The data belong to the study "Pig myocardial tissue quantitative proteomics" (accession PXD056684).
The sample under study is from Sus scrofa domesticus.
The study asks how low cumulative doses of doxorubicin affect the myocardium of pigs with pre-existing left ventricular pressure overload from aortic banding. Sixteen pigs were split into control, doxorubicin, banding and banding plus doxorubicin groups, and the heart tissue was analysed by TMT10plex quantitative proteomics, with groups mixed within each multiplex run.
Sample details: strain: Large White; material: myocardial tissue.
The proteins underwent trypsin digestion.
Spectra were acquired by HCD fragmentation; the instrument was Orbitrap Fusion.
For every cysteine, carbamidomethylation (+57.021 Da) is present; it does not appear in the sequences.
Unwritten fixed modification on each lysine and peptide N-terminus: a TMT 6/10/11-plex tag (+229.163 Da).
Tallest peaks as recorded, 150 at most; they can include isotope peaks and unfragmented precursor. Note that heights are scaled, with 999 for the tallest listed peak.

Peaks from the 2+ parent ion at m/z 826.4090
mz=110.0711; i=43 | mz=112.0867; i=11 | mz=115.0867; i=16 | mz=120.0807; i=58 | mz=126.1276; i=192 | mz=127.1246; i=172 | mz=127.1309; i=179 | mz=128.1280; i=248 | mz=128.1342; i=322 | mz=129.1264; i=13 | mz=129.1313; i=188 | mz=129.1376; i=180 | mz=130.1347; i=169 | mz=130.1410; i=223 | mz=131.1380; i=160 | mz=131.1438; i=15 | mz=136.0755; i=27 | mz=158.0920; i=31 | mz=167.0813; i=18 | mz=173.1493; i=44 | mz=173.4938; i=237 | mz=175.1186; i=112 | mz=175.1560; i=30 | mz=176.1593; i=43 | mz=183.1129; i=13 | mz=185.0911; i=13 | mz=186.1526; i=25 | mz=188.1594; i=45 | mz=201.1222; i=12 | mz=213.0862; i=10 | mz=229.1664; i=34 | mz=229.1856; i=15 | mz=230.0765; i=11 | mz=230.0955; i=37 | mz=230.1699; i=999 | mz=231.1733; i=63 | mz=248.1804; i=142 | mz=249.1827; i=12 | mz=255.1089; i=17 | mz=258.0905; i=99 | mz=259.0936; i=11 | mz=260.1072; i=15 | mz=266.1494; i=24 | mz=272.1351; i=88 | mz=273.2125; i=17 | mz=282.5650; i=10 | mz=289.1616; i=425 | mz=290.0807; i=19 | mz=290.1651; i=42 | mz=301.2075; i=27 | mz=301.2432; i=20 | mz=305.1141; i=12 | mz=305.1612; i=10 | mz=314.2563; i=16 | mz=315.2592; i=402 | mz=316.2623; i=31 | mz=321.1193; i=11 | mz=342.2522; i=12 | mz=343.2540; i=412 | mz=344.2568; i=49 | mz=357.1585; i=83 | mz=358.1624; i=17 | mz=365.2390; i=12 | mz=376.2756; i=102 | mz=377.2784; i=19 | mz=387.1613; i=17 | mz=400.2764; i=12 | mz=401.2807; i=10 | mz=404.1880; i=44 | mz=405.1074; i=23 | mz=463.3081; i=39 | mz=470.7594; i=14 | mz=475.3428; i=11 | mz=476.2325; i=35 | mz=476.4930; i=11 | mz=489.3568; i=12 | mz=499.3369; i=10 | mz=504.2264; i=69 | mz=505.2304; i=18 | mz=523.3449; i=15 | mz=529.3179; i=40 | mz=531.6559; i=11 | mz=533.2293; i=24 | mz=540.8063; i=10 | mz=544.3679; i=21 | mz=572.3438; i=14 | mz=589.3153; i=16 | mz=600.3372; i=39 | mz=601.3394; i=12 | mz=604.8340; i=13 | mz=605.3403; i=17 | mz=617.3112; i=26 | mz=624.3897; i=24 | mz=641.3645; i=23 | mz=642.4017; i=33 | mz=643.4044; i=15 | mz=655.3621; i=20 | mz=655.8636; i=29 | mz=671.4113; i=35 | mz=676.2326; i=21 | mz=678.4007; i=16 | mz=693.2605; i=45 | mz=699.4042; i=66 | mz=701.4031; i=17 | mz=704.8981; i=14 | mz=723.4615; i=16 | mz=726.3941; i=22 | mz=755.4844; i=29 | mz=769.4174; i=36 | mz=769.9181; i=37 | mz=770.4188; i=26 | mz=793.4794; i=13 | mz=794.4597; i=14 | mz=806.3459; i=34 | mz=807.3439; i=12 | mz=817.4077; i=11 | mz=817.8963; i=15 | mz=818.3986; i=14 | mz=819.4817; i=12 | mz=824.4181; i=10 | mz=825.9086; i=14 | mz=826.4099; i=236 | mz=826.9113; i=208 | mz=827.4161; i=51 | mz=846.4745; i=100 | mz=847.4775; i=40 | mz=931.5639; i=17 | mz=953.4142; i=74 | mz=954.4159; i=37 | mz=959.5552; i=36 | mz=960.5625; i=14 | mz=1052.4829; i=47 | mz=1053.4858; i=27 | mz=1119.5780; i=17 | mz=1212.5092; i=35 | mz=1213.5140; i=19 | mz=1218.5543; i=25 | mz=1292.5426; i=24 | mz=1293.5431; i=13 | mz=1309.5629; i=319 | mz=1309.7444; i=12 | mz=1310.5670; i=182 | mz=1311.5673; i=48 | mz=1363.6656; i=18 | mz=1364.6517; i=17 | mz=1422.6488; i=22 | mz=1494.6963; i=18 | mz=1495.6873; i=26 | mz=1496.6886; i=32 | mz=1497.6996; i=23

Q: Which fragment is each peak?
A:
- 230.1699: intact tag
- 289.1616: y2
- 343.2540: b1
- 315.2592: a1
- 128.1342: reporter ion
- 1309.5629: y10
- 128.1280: reporter ion
- 826.4099: precursor^2
- 130.1410: reporter ion
- 826.9113: precursor^2 13C
- 126.1276: reporter ion
- 129.1313: reporter ion
- 1310.5670: y10 13C
- 129.1376: reporter ion
- 127.1309: reporter ion
- 127.1246: reporter ion
- 130.1347: reporter ion
- 131.1380: reporter ion
- 175.1186: y1
- 846.4745: b5
- 258.0905: PC internal
- 272.1351: y2-17
- 357.1585: PCV internal
- 953.4142: y7
- 504.2264: PCVF internal
- 699.4042: b4
- 231.1733: intact tag 13C
- 120.0807: F immonium
- 827.4161: precursor^2 13C2
- 344.2568: b1 13C
- 1311.5673: y10 13C2
- 1052.4829: y8
- 693.2605: y5
- 404.1880: y3
- 290.1651: y2 13C
- 847.4775: b5 13C
- 600.3372: b3
- 954.4159: y7 13C
- 230.0955: PC-28 internal
- 959.5552: b6
- 1212.5092: y9
- 671.4113: a4
- 806.3459: y6
- 316.2623: a1 13C
- 158.0920: y1-17
- 1053.4858: y8 13C
- 617.3112: PCVFI internal
- 1292.5426: y10-17
- 533.2293: y4
- 405.1074: CEN(+0.98) internal
- 676.2326: y5-17
- 290.0807: CE internal
- 1213.5140: y9 13C
- 1363.6656: b9
- 505.2304: PCVF internal 13C
- 931.5639: a6
- 358.1624: PCV internal 13C
- 387.1613: y3-17
- 1119.5780: b7
- 131.1438: reporter ion
- 260.1072: CV internal
- 817.8963: precursor-17^2
- 960.5625: b6 13C
- 818.3986: precursor-17^2 13C
- 572.3438: a3
- 1293.5431: y10-17 13C
- 129.1264: reporter ion
- 601.3394: b3 13C
- 807.3439: y6 13C
- 259.0936: PC internal 13C
- 230.0765: N(+0.98)N internal
- 817.4077: precursor-18^2
- 112.0867: R-17 immonium

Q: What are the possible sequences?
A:
#1 LPCVFICEN(+0.98)NR: 99%

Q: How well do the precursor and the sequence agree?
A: The deviation from the calculated m/z of 826.4103 is -1.6 ppm.

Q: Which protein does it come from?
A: Pyruvate dehydrogenase E1 component subunit alpha, somatic form, mitochondrial (PDHA1, P29804), residues 215 to 225 (other genes whose proteins hold it: 1).

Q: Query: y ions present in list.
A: y1, y2, y3, y4, y5, y6, y7, y8, y9 and y10.